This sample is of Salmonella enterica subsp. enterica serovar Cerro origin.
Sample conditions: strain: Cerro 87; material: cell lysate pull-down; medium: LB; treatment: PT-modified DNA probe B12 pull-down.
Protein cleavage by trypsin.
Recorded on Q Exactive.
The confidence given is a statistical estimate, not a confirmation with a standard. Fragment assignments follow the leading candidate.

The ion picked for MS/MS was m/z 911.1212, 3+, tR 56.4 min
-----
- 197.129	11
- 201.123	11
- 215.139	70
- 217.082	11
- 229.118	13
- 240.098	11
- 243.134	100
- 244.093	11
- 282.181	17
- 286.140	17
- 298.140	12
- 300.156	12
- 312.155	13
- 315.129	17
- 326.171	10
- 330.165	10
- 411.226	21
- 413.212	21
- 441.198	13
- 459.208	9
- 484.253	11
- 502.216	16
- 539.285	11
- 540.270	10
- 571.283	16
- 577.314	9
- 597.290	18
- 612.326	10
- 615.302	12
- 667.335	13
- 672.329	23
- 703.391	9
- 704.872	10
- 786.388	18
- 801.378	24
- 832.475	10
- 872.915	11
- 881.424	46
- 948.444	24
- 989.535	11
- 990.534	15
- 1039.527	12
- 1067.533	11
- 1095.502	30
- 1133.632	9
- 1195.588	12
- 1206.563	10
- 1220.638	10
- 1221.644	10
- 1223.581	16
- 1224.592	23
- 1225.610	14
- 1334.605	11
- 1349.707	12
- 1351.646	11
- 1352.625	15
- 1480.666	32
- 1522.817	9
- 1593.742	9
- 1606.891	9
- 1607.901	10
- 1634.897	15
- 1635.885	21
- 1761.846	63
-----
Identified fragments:
201.123,int(TV)
215.139,a2+
217.082,int(DT)
229.118,int(ID)
243.134,b2+
282.181,int(ALP)
286.140,y5++
300.156,int(DAL)
312.155,int(IDT-H2O)
330.165,int(IDT)
411.226,int(PAIE)
413.212,y3+
459.208,int(EIDT)
484.253,y4+
539.285,int(PAIEQ)
571.283,y5+
672.329,y6+
786.388,b7+
801.378,y7+
872.915,y15-NH3++
881.424,y15++
948.444,y8+
1095.502,y9+
1206.563,y10-NH3+
1223.581,y10+
1224.592,y10+ iso1
1334.605,y11-NH3+
1351.646,y11+
1480.666,y12+
1593.742,y13+
1761.846,y15+
Possible identities: {"IEIDTVDALPAIEQQFFETSAHEK": "very high, 99%"}
Precursor error: +1.1 ppm; Intensity explained: 64%; Observed mass: 2730.342 Da; Order taken from the database: I1-E2, I3-D7, A8-L9, P10-A11, H22-K24